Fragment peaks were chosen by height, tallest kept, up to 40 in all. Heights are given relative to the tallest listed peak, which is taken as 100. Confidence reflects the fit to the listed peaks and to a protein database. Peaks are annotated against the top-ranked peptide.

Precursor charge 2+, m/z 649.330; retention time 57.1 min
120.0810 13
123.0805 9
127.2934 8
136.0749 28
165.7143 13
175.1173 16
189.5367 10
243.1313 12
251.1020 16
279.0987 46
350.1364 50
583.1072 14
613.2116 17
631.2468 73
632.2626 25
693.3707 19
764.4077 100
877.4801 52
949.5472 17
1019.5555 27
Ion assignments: 764.41 = y7, 350.14 = b3, 279.10 = b2, 136.07 = Y immonium, 693.37 = y6, 175.12 = y1, 251.10 = a2
Plausible peptides: {"YDAAIANYLGAR": "confident"}
Modified residues: none
Formula: C58H88N16O18
Calculated monoisotopic mass: 1296.6463 Da
Share of listed intensity explained: 49%
Backbone bonds with an ion: 5 of 11
Precursor neutral mass: 1296.645 Da
Residues whose order the peaks leave open: Y1-D2, A4-I5, N7-A11

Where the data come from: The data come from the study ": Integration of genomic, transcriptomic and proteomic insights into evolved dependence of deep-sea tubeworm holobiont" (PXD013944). Conditions of this sample: organism: Paraescarpia echinospica with endosymbiont; material: trophosome; setting: deep-sea cold seep. Protease: trypsin. Measured on LTQ Orbitrap.